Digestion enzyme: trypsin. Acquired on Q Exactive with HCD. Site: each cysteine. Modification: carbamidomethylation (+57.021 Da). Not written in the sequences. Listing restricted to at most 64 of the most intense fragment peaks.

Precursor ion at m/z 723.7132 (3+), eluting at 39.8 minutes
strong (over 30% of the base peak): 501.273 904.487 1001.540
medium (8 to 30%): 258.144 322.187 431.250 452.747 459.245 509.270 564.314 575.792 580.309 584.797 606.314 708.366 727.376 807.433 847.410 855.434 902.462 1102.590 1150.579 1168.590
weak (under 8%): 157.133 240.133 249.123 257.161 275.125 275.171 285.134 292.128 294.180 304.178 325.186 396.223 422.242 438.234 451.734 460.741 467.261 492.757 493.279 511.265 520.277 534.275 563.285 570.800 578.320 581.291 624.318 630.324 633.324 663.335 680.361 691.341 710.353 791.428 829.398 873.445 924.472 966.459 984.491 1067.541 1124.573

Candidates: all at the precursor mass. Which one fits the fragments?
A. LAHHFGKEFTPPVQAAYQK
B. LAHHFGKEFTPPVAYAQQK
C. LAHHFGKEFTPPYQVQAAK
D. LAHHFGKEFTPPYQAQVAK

Answer: A
Matched b and y ion counts: 24 for A, 21 for B, 19 for C and 19 for D.

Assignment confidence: 0.99
Labelled peaks:
157.133  a2
249.123  int FT
257.161  y2-H2O
258.144  y2-NH3
275.125  int HH
275.171  y2
285.134  int HF
292.128  int YQ
294.180  int PPV
304.178  b3-H2O
322.187  b3
325.186  int PVQ
396.223  b7 2+
422.242  int PPVQ
431.250  a4
438.234  y3
451.734  b8-H2O 2+
452.747  y8 2+
459.245  b4
460.741  b8 2+
467.261  int PVQAA
492.757  y9-NH3 2+
493.279  int PPVQA
501.273  y9 2+
509.270  y4
534.275  b9 2+
563.285  y5-NH3
564.314  int PPVQAA
575.792  b10-H2O 2+
578.320  a5
580.309  y5
584.797  b10 2+
606.314  b5
624.318  b11-H2O 2+
630.324  int PVQAAY
633.324  b11 2+
663.335  b6
691.341  y6-NH3
708.366  y6
791.428  b7
807.433  y7
902.462  b8-H2O
904.487  y8
924.472  y16 2+
984.491  y17-NH3 2+
1001.540  y9
1067.541  b9
1102.590  y10
1150.579  b10-H2O
1168.590  b10